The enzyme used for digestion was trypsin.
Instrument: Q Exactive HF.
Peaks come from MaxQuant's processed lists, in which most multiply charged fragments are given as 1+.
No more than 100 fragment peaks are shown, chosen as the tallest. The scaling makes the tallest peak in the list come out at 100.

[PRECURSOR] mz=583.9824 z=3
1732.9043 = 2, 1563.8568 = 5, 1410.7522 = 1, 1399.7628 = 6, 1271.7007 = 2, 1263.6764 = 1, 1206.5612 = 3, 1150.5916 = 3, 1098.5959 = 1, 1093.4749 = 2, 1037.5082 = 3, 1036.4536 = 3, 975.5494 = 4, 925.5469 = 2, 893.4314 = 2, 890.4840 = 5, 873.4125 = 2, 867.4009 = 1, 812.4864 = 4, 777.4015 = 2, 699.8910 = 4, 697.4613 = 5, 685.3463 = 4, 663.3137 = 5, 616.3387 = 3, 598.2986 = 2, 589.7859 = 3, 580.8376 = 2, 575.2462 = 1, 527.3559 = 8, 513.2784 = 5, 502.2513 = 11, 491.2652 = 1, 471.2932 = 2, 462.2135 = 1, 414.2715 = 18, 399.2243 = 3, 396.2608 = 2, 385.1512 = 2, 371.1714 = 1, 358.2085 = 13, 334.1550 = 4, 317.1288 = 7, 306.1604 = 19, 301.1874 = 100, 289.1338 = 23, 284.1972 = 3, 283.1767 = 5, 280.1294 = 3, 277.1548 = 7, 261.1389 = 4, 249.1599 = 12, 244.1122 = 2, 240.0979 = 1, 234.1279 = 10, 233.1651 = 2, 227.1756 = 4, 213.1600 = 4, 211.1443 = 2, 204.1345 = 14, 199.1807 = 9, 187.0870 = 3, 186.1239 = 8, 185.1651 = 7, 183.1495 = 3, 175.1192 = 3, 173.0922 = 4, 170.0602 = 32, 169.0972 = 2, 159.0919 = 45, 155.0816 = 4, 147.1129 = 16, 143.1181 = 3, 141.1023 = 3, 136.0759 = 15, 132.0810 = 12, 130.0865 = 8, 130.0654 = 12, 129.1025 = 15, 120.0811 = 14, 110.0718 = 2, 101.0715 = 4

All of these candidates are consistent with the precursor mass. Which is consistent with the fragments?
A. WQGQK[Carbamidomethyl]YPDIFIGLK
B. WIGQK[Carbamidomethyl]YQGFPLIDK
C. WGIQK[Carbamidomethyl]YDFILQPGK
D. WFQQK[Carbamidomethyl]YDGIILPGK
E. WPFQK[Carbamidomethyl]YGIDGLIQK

Candidate D, WFQQK[Carbamidomethyl]YDGIILPGK.

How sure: probable, 90%
Fragment matches: 101.0715: Imm-Q | 120.0811: Imm-F | 129.1025: y1-H2O | 130.0865: y1-NH3 | 136.0759: Imm-Y | 147.1129: y1 | 155.0816: internal PG | 159.0919: Imm-W | 183.1495: internal LP-CO | 186.1239: y2-H2O | 199.1807: internal II-CO | 204.1345: y2 | 211.1443: internal LP | 227.1756: internal II | 283.1767: y3-H2O | 284.1972: internal GII | 301.1874: y3 | 306.1604: a2 | 334.1550: b2 | 396.2608: y4-H2O | 399.2243: internal DGII | 414.2715: y4 | 462.2135: b3 | 527.3559: y5 | 580.8376: y10++ | 697.4613: y7 | 699.8910: y12-H2O++ | 812.4864: y8 | 975.5494: y9 | 1036.4536: b7-NH3 | 1093.4749: b8-NH3 | 1206.5612: b9-NH3 | 1271.7007: y11-NH3 | 1399.7628: y12-NH3 | 1563.8568: y13